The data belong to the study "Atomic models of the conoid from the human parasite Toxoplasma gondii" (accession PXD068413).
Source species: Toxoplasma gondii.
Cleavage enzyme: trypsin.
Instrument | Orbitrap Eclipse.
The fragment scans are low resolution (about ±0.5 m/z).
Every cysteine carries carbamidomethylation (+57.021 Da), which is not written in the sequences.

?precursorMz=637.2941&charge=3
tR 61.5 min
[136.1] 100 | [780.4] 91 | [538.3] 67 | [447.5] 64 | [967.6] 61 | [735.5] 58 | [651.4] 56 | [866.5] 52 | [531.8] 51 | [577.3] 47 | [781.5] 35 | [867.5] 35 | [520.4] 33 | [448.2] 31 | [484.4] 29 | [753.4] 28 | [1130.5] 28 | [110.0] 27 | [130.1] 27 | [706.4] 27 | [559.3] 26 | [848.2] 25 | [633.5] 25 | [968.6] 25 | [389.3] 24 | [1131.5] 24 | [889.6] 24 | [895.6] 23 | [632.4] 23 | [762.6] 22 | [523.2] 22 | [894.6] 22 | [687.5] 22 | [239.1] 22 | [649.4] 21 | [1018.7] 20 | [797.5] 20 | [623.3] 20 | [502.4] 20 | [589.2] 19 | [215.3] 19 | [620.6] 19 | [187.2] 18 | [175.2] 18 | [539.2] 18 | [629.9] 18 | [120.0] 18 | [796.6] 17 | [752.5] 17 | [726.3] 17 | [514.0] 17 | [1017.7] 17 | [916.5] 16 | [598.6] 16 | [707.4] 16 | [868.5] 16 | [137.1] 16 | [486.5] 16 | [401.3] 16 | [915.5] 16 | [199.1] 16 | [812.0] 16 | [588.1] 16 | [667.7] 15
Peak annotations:
- y3 +LEK, 389.3
- y4 +M, 520.4
- y5 +G, 577.3
- y6 +E, 706.4
- y7 +C, 866.5
- y8 +T, 967.6
- y8++, 484.4
- y9 +Y, 1130.5
- b2 +HT, 239.1
- b2++, 120.0
- b5 +IAD, 538.3
- b6 +I, 651.4
- b7 +E, 780.4
- b11++, 667.7
- y12-H2O++, 735.5
- b9-H2O++, 514.0
- b13-H2O++ or a7, 752.5
- imm. Y, 136.1
- b5 13C, 539.2
- b7 13C, 781.5
- y7 13C, 867.5
- y8 13C, 968.6
- y9 13C, 1131.5
Plausible peptides:
1. HTIADIEYTCEGMLEK (0.99)
Modifications: only the fixed ones; Mass error: +0.4 ppm; Explained intensity: 50%; Cleavages seen: 10 of 15; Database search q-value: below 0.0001; Protein match: Myosin-B/C (O00936); Observed mass: 1908.860 Da; Stretches of unproven order: H1-T2, I3-D5, L14-K16